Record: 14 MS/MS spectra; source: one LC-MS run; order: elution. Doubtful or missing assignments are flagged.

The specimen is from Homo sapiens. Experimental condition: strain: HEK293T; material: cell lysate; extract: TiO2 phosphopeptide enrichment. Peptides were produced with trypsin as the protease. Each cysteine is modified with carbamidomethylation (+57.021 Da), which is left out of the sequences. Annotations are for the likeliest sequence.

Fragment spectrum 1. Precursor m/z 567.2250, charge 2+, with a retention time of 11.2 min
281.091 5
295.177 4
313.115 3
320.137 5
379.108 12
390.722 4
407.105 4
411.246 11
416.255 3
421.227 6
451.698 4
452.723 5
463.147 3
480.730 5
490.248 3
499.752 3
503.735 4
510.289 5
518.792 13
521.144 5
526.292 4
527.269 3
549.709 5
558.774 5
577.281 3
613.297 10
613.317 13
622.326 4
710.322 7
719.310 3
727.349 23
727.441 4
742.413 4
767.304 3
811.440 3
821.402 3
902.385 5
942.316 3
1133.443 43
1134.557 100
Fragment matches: [(411.246, "y3"), (727.349, "y6"), (407.105, "b2"), (521.144, "b3"), (710.322, "y6-NH3"), (379.108, "a2"), (1133.443, "p")]
Rank 1: YY[Phospho]NSDVHR, probability 0.50; or Y[Phospho]YNSDVHR, probability 0.35
From protein: Spermidine synthase (SRM, P19623)

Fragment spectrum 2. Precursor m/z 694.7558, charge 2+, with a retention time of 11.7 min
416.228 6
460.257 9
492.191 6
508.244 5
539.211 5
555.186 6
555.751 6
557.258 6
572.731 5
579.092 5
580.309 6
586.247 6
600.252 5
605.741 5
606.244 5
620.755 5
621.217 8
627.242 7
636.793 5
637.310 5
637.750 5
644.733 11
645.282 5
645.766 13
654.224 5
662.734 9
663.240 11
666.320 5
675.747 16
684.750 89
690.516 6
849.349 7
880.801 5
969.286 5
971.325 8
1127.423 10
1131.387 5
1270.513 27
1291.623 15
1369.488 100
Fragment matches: [(627.242, "y5"), (971.325, "y8"), (1127.423, "y10"), (645.766, "p-H3PO4^2")]
Rank 1: TCGVNDDES[Phospho]PSK, probability 0.65; or TCGVNDDESPS[Phospho]K, probability 0.25
From protein: DNA helicase B (HELB, Q8NG08)

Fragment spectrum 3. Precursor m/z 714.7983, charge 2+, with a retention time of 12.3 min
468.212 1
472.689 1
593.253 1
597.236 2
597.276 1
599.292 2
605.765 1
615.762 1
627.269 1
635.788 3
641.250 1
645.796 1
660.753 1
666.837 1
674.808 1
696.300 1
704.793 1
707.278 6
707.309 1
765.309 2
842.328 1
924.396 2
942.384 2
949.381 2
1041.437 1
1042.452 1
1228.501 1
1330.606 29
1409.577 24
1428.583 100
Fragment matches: [(765.309, "y5"), (949.381, "y7"), (924.396, "b7"), (1428.583, "p")]
Rank 1: RRS[Phospho]PSPYY[Phospho]SR, probability 0.50; or RRS[Phospho]PSPY[Phospho]YSR, probability 0.20; or RRS[Phospho]PSPYYS[Phospho]R, probability 0.10; or something else, probability 0.20

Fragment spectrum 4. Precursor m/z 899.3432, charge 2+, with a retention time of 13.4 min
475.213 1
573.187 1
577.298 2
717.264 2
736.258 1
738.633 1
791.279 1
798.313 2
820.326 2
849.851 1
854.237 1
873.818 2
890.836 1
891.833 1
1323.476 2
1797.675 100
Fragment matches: [(577.298, "y5"), (820.326, "y6"), (1323.476, "y9"), (798.313, "y12^2"), (475.213, "b5"), (890.836, "p-NH3^2"), (1797.675, "p")]
Rank 1: SDSGKPY[Phospho]YY[Phospho]NSQTK, probability 0.60; or SDSGKPYY[Phospho]Y[Phospho]NSQTK, probability 0.20; or something else, probability 0.20

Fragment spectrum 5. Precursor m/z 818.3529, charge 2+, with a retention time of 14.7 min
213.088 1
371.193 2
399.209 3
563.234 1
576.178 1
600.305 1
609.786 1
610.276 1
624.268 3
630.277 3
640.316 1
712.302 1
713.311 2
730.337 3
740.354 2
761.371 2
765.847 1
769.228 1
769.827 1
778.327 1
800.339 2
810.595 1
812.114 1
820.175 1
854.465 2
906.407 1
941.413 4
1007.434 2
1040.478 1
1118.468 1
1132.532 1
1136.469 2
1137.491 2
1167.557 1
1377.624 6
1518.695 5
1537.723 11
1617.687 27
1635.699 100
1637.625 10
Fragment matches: [(399.209, "y3"), (778.327, "y6"), (1007.434, "y8"), (1377.624, "y11"), (730.337, "b6"), (1136.469, "b9"), (1118.468, "y9-H2O"), (624.268, "y10-NH3^2"), (640.316, "y11-H3PO4^2"), (712.302, "b6-H2O"), (713.311, "b6-NH3"), (941.413, "b8-H3PO4"), (1635.699, "p")]
Rank 1: EEIQETQT[Phospho]PTHSR, probability 0.70; or EEIQETQTPT[Phospho]HSR, probability 0.15; or something else, probability 0.15
From protein: MKI67 FHA domain-interacting nucleolar phosphoprotein (NIFK, Q9BYG3)

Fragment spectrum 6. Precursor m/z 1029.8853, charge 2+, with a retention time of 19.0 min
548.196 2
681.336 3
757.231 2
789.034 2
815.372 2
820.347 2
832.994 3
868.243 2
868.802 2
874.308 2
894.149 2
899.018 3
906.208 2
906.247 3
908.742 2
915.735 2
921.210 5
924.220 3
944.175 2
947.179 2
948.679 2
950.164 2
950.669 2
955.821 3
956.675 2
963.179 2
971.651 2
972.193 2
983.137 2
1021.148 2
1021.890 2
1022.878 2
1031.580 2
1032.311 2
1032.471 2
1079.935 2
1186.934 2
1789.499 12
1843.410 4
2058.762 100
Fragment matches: [(681.336, "y5"), (548.196, "b4"), (2058.762, "p")]
Rank 1: WCNSGSQEEGY[Phospho]SQYQR, probability 0.25; or WCNSGS[Phospho]QEEGYSQYQR, probability 0.20; or WCNSGSQEEGYS[Phospho]QYQR, probability 0.05; or something else, probability 0.50

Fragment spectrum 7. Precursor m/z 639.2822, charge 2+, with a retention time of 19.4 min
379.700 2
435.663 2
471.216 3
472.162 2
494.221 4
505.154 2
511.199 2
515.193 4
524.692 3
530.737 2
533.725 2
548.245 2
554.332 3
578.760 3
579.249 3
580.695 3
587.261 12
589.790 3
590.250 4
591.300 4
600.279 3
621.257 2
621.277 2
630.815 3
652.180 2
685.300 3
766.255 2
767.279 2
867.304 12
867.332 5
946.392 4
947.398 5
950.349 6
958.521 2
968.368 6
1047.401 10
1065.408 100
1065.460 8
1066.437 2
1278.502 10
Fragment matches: [(766.255, "y5"), (867.304, "y6"), (968.368, "y7"), (1065.408, "y8"), (950.349, "y7-H2O"), (1047.401, "y8-H2O"), (524.692, "y8-NH3^2")]
Rank 1: VIPTTCTY[Phospho]SR, probability 0.85; or something else, probability 0.15
Modified residues: phosphorylation on Y8; Chemical formula: C51H85N14O20PS; From protein: WD repeat-containing protein 70 (WDR70, Q9NW82)

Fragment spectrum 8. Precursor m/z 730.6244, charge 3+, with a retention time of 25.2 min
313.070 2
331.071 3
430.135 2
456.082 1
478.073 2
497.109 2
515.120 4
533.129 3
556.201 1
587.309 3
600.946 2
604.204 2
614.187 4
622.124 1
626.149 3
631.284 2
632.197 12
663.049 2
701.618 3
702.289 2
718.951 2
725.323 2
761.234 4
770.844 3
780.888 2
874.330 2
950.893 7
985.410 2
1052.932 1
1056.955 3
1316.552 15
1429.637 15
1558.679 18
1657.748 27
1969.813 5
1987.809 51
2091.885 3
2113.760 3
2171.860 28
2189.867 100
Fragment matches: [(587.309, "y4"), (1316.552, "y9"), (1429.637, "y10"), (1558.679, "y11"), (1657.748, "y12"), (950.893, "y13^2"), (1987.809, "y14"), (701.618, "y15^3"), (533.129, "b4"), (632.197, "b5"), (761.234, "b6"), (874.330, "b7"), (770.844, "y11-H2O^2"), (1969.813, "y14-H2O"), (985.410, "y14-H2O^2"), (515.120, "b4-H2O"), (614.187, "b5-H2O"), (604.204, "a5"), (2189.867, "p"), (331.071, "internal SY[Phospho]"), (430.135, "internal SY[Phospho]V")]
Rank 1: SDSY[Phospho]VELSQY[Phospho]RDQHFR, probability 0.90
Modified residues: phosphorylation on Y4 and phosphorylation on Y10; Chemical formula: C88H130N26O36P2; From protein: Nuclear cap-binding protein subunit 2 (NCBP2, P52298)

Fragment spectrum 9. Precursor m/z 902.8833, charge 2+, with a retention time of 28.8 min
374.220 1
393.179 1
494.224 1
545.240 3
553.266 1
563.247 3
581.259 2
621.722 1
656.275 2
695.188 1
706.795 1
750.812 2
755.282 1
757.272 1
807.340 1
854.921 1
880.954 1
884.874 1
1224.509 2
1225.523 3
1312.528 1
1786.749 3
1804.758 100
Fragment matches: [(1224.509, "y9"), (656.275, "y10^2"), (706.795, "y11^2"), (393.179, "b4"), (494.224, "b5"), (581.259, "b6"), (807.340, "b8"), (563.247, "b6-H2O"), (553.266, "a6"), (1804.758, "p")]
Rank 1: TGFSTSPESPY[Phospho]THWK, probability 0.50; or TGFSTSPES[Phospho]PYTHWK, probability 0.30; or TGFSTSPESPYT[Phospho]HWK, probability 0.05
From protein: Protein arginine N-methyltransferase 1 (PRMT1, Q99873)

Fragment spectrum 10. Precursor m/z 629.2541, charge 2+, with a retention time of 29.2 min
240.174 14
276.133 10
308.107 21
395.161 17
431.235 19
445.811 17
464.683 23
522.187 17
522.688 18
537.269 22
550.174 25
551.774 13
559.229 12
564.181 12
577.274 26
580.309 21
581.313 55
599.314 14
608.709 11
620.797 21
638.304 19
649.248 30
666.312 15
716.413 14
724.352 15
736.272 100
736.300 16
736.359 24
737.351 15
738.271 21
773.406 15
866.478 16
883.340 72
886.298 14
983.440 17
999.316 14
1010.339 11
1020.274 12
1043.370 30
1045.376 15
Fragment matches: [(550.174, "y3"), (649.248, "y4"), (736.272, "y5"), (883.340, "y6"), (1043.370, "y7"), (522.187, "y7^2"), (522.688, "y7^2 M+1")]
Rank 1: LTCFSVY[Phospho]CK, probability 0.99
Modified residues: phosphorylation on Y7; Chemical formula: C52H81N12O18PS2; From protein: DNA (cytosine-5)-methyltransferase 1 (DNMT1, P26358)

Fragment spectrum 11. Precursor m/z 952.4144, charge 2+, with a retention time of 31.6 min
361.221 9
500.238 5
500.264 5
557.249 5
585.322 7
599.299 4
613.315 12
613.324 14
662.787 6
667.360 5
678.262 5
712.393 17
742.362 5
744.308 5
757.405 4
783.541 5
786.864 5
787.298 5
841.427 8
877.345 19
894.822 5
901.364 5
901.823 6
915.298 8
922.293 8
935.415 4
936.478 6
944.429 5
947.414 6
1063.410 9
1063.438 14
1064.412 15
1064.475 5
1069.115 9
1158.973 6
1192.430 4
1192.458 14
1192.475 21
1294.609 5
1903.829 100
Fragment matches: [(361.221, "y3"), (877.345, "y7"), (1063.410, "y9"), (1192.458, "y10"), (500.238, "b5"), (613.315, "b6"), (712.393, "b7"), (841.427, "b8"), (744.308, "y6-H2O"), (585.322, "a6"), (1903.829, "p")]
Rank 1: VEAAEIVEGEDSAY[Phospho]SVR, probability 0.75; or VEAAEIVEGEDS[Phospho]AYSVR, probability 0.10
From protein: Filamin-C (FLNC, Q14315)

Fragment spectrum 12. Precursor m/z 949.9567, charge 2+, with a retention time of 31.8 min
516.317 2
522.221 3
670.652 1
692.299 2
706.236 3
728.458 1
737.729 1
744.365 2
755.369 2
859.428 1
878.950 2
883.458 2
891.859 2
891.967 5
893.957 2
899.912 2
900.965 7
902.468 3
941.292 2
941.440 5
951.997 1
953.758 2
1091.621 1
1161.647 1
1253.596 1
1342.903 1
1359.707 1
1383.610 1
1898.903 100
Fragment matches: [(516.317, "y4"), (728.458, "y6"), (1091.621, "y9"), (744.365, "y12^2"), (1383.610, "b12"), (692.299, "b12^2"), (522.221, "b5-H2O"), (900.965, "p-H3PO4^2"), (941.440, "p-NH3^2"), (1898.903, "p")]
Rank 1: [Gln->pyro-Glu]-QAQTQTS[Phospho]PEHLVLQQK, probability 0.70; or [Gln->pyro-Glu]-QAQTQT[Phospho]SPEHLVLQQK, probability 0.15; or something else, probability 0.15
From protein: Cip1-interacting zinc finger protein (CIZ1, Q9ULV3)

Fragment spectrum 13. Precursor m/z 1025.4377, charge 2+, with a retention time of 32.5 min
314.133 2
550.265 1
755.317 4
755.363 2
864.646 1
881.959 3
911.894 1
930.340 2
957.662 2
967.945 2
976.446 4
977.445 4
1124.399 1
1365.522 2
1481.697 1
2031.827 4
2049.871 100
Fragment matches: [(755.317, "y6"), (1124.399, "y9"), (1365.522, "y11"), (976.446, "p-H3PO4^2"), (2049.871, "p")]
Rank 1: AASIENVLQDSS[Phospho]PEHCGR, probability 0.50; or AASIENVLQDS[Phospho]SPEHCGR, probability 0.10; or something else, probability 0.40

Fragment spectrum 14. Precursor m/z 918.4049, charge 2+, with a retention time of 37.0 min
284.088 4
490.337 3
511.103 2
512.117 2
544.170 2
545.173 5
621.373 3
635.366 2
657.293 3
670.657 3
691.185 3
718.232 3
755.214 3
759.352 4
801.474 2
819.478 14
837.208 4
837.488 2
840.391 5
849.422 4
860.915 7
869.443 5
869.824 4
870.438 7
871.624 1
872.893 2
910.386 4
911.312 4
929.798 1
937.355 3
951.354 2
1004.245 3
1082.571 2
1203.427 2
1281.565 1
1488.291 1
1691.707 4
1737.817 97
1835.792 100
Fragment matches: [(490.337, "y4"), (621.373, "y5"), (819.478, "y7"), (511.103, "b4"), (801.474, "y7-H2O"), (284.088, "b3-H3PO4"), (544.170, "b5-H3PO4"), (1835.792, "p")]
Rank 1: [Acetyl]-S[Phospho]GDEMIFDPTMSKKK, probability 0.90
Modified residues: acetylation on the N-terminus and phosphorylation on S1; Chemical formula: C75H123N18O29PS2; From protein: Eukaryotic translation initiation factor 2 subunit 2 (EIF2S2, P20042)